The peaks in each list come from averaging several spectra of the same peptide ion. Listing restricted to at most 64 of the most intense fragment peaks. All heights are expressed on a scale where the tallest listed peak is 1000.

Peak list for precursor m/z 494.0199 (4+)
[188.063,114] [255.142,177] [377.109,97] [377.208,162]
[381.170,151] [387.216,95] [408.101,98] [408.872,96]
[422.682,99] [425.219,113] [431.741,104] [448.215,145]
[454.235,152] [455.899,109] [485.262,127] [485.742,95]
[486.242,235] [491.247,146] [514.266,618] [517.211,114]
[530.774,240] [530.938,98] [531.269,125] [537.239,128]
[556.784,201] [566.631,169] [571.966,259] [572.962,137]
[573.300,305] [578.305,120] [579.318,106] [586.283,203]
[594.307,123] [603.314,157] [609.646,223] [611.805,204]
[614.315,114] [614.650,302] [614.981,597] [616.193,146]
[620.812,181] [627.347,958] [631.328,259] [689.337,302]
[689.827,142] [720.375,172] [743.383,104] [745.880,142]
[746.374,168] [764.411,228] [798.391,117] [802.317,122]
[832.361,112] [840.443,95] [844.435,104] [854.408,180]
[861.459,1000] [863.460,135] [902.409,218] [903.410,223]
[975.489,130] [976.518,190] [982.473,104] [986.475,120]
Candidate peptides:
1) LQQLLHQHNPHLHTTR 0.99
Modifications: none; Elemental formula: C86H137N31O23; Calculated mass: 1972.0504 Da; Share of listed intensity explained: 39%; Bond coverage: 10 of 15; Order not fixed by the main ion series: L1-L4, Q7-H8, T15-R16
Peak assignments: [(377.208, "y3"), (514.266, "y4"), (627.347, "y5"), (764.411, "y6"), (861.459, "y7"), (975.489, "y8"), (620.812, "y10++"), (689.337, "y11++"), (745.880, "y12++"), (556.784, "b9++"), (566.631, "b14+++"), (611.805, "y10-H2O++"), (840.443, "b14-H2O++"), (485.262, "internal PHLH"), (689.827, "y11++ 13C"), (746.374, "y12++ 13C")]

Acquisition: Sampled organism(s): Zea mays. The fragmentation method was CID.